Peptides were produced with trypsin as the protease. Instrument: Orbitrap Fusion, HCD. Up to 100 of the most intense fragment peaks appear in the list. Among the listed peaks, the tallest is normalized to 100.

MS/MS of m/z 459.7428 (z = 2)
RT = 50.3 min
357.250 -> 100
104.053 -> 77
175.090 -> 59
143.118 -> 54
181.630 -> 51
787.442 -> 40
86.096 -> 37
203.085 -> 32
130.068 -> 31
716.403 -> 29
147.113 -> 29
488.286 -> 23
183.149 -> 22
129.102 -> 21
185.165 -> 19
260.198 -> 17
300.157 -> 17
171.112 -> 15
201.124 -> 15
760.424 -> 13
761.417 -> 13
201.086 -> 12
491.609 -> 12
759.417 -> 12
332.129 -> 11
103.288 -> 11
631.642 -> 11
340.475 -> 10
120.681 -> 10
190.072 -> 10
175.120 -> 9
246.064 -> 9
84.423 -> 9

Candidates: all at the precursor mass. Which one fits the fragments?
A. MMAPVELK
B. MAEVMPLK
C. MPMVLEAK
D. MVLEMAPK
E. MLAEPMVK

Final answer: B, MAEVMPLK. Matching b and y ions: 3 for A, 8 for B, 2 for C, 2 for D and 2 for E.

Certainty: secure
Fragment ions: imm. L/I = 86.096 | imm. M = 104.053 | y1-H2O = 129.102 | y1 = 147.113 | a2 = 175.090 | int AE = 201.086 | b2 = 203.085 | y2 = 260.198 | int AEV = 300.157 | b3 = 332.129 | y3 = 357.250 | y4 = 488.286 | y6 = 716.403 | y7 = 787.442